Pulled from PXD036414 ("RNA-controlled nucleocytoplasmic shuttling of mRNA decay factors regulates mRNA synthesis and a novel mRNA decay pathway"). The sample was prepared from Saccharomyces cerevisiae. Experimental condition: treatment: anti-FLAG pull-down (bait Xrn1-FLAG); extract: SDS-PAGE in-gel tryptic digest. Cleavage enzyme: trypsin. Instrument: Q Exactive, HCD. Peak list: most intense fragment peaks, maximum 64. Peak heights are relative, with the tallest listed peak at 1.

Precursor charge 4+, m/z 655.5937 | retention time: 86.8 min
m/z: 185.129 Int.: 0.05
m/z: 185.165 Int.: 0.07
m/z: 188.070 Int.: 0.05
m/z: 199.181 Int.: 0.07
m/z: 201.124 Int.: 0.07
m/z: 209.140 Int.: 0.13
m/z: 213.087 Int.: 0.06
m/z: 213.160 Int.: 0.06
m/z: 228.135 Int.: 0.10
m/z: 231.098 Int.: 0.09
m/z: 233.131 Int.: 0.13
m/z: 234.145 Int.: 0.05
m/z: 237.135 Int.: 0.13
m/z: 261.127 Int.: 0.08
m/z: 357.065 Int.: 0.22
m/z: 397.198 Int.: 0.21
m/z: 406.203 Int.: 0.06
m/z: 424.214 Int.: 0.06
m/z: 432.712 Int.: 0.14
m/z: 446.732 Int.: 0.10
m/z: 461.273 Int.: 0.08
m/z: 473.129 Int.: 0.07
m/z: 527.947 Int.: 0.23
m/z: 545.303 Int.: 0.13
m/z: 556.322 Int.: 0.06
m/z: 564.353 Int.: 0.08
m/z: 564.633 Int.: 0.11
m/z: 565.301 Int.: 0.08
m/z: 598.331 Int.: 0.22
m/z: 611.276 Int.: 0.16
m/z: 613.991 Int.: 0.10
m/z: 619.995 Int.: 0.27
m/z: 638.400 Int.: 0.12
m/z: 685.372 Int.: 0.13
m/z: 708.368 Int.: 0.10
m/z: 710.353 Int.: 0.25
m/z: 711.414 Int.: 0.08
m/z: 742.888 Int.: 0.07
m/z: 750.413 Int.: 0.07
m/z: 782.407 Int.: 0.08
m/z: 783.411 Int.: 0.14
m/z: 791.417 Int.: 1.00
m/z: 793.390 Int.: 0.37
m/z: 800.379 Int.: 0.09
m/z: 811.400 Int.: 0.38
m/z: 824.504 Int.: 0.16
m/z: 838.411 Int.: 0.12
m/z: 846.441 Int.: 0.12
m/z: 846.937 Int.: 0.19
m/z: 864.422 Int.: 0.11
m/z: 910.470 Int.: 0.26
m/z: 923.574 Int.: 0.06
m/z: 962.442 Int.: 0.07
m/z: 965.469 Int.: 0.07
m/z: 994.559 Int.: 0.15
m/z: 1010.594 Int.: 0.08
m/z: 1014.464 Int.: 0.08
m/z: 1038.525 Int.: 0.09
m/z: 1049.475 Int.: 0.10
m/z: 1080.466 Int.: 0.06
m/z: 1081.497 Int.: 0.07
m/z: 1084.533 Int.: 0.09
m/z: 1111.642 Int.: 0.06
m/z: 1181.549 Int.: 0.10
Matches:
1. KGDYFVTVQPDSGNTSVLIHQVSK | almost certain, 99%
Explained intensity: 58%
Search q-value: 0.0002
Fragment annotation:
m/z 234.145: y2
m/z 461.273: y4
m/z 598.331: y5
m/z 711.414: y6
m/z 824.504: y7
m/z 923.574: y8
m/z 1010.594: y9
m/z 1111.642: y10
m/z 556.322: y10++
m/z 685.372: y13++
m/z 742.888: y14++
m/z 791.417: y15++
m/z 527.947: y15+++
m/z 611.276: b5
m/z 710.353: b6
m/z 811.400: b7
m/z 406.203: b7++
m/z 910.470: b8
m/z 1038.525: b9
m/z 782.407: y15-H2O++
m/z 846.441: y16-H2O++
m/z 846.937: y16-NH3++
m/z 793.390: b7-H2O
m/z 397.198: b7-H2O++
m/z 446.732: b8-H2O++
m/z 185.165: internal-VL-CO
m/z 201.124: internal-VT
m/z 213.087: internal-PD
m/z 213.160: internal-VL
m/z 228.135: internal-VQ